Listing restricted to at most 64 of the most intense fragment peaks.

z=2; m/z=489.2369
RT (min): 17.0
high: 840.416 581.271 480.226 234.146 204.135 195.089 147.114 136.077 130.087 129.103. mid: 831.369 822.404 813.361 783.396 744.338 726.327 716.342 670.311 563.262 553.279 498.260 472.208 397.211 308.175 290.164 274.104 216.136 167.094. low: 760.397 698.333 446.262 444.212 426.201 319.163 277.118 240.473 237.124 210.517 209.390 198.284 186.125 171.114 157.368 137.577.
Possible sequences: {"HGLGDTYSK": "confident"}
Theoretical neutral mass: 976.4614 Da
Error: -2.2 ppm
Share of listed intensity explained: 86%
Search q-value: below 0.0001
Observed mass: 976.459 Da
Assigned peaks: 129.103 = y1-H2O, 130.087 = y1-NH3, 136.077 = Y immonium, 147.114 = y1, 167.094 = a2, 171.114 = GL internal, 195.089 = b2, 216.136 = y2-H2O, 234.146 = y2, 274.104 = GDT internal, 290.164 = b3-H2O, 308.175 = b3, 397.211 = y3, 480.226 = b5, 498.260 = y4, 553.279 = a6, 563.262 = b6-H2O, 581.271 = b6, 670.311 = y6, 716.342 = a7, 726.327 = b7-H2O, 744.338 = b7, 783.396 = y7, 813.361 = b8-H2O, 822.404 = y8-H2O, 831.369 = b8, 840.416 = y8

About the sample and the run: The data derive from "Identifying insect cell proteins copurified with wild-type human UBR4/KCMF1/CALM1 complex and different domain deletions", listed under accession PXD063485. Organism of origin: Trichoplusia ni. The sample: strain: High Five cells; material: purified recombinant human UBR4/KCMF1/CALM1 complex with copurified insect proteins; extract: HisTrap affinity and size-exclusion purification. The digest was prepared with trypsin. Peptides were fragmented with HCD and the spectra were recorded on Orbitrap Exploris 480.